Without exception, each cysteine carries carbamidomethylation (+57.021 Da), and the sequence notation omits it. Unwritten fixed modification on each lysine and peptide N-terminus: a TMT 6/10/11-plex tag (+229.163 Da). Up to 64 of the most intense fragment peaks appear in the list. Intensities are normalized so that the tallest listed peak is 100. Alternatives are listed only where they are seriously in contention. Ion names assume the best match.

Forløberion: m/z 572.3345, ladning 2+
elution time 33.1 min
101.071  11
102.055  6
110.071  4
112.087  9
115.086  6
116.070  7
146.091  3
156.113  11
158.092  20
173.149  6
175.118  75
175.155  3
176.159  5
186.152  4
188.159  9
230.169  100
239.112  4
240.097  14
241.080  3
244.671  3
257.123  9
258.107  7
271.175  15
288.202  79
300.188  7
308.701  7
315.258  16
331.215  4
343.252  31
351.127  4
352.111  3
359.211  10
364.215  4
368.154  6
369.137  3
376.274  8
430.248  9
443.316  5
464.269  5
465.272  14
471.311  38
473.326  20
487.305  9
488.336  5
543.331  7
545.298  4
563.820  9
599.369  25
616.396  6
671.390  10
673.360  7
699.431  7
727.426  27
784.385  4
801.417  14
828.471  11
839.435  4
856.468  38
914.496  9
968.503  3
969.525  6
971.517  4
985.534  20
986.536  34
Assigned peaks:
175.118,y1
288.202,y2
545.298,y4
673.360,y5
801.417,y6
343.252,b1
471.311,b2
599.369,b3
727.426,b4
856.468,b5
158.092,y1-NH3
271.175,y2-NH3
784.385,y6-NH3
839.435,b5-NH3
315.258,a1
443.316,a2
699.431,a4
828.471,a5
563.820,precursor-NH3++
240.097,internal QE-H2O
257.123,internal QQ
258.107,internal QE
101.071,immonium Q
102.055,immonium E
112.087,immonium R-NH3
230.169,tag ion
Peptide call: LQQQELR
How sure: 99%
Alternatives: -
Formula: C46[13C]4H87N14[15N]O15; Intensity explained: 67%; Cleavages seen: 6 of 6; Neutral mass: 1142.654 Da; Stretches of unproven order: none

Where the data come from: The sample was taken from Mus musculus. Conditions of this sample: material: CD4+ T cell blasts; extract: streptavidin affinity purification; mixed: p110δ-AviTag vs control pull-down, unstimulated vs TCR-stimulated. Proteolysis was carried out with trypsin. Mass spectrometer Q Exactive Plus, fragmentation HCD.